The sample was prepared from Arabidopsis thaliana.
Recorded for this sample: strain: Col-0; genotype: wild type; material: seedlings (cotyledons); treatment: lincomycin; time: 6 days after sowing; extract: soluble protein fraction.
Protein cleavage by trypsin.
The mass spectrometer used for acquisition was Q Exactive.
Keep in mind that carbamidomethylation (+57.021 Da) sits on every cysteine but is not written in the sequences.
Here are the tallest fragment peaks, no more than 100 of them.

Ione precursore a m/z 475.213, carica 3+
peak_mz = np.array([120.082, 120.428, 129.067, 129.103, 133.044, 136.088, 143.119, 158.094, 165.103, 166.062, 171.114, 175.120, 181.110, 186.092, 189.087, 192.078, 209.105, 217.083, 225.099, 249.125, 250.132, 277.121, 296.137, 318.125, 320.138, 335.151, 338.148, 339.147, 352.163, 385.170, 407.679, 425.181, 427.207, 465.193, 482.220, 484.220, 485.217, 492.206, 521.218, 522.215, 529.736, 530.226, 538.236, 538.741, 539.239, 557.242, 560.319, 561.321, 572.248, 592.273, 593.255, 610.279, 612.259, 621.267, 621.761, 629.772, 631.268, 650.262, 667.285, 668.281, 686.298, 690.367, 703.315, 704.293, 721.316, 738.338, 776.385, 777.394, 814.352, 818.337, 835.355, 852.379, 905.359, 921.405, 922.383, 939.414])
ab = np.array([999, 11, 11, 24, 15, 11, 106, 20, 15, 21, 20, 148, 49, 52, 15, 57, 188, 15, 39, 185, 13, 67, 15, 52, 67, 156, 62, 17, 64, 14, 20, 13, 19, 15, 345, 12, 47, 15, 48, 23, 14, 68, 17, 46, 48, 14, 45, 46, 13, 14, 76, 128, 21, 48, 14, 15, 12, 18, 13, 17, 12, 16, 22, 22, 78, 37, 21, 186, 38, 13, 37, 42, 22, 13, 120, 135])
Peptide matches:
1) FEAHSNQQFCR	0.99
Formula: C60H86N20O19S
Explained intensity: 75%
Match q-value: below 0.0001
Measured neutral mass: 1422.617 Da
Stretches of unproven order: F1-E2
Interpreted peaks:
120.082  imm(F)
133.044  imm(C(cam))
158.094  y1-17
175.120  y1
181.110  internal-AH-28
209.105  internal-AH
225.099  internal-HS
249.125  a2
277.121  b2
296.137  internal-AHS
318.125  y2-17
320.138  internal-EAH-18
335.151  y2
338.148  internal-EAH
407.679  b7(2+)
425.181  internal-EAHS
465.193  y3-17
482.220  y3
485.217  b4
529.736  y8-18(2+)
530.226  y8-17(2+)
538.741  y8(2+)
539.239  y8(2+)+i
572.248  b5
592.273  y4-18
593.255  y4-17
610.279  y4
629.772  y10-18(2+)
668.281  b6-18
686.298  b6
721.316  y5-17
738.338  y5
814.352  b7
835.355  y6-17
852.379  y6
921.405  y7-18
922.383  y7-17
939.414  y7